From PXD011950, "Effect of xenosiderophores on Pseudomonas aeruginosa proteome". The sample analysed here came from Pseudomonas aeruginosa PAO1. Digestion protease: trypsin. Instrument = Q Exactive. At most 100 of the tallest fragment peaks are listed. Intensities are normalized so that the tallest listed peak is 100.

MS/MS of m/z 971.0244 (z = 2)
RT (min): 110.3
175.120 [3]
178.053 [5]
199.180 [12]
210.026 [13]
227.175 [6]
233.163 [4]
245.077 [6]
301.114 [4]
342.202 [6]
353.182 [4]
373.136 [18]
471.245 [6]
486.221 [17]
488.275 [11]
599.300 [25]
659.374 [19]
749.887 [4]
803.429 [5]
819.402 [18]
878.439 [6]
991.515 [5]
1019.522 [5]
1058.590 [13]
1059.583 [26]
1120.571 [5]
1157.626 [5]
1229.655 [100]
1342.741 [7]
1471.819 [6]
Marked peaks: [(659.374, "y(6)"), (819.402, "y(7) +C(cam)"), (1019.522, "y(9) +TV"), (1229.655, "y(11) +PL"), (1342.741, "y(12) +I"), (227.175, "b(2) +LI"), (342.202, "b(3) +D"), (471.245, "b(4) +E"), (599.300, "b(5) +Q"), (199.180, "a(2)"), (245.077, "int(DE)"), (373.136, "int(DEQ)"), (486.221, "int(IDEQ)")]
Likeliest peptide: LIDEQIPLTVC(cam)PLSNTK 99%
Error: +2.8 ppm | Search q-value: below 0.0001 | Taxon: Pseudomonas aeruginosa | Precursor neutral mass: 1940.034 Da | Order not shown by the fragments: P7-L8, T9-V10, P12-K17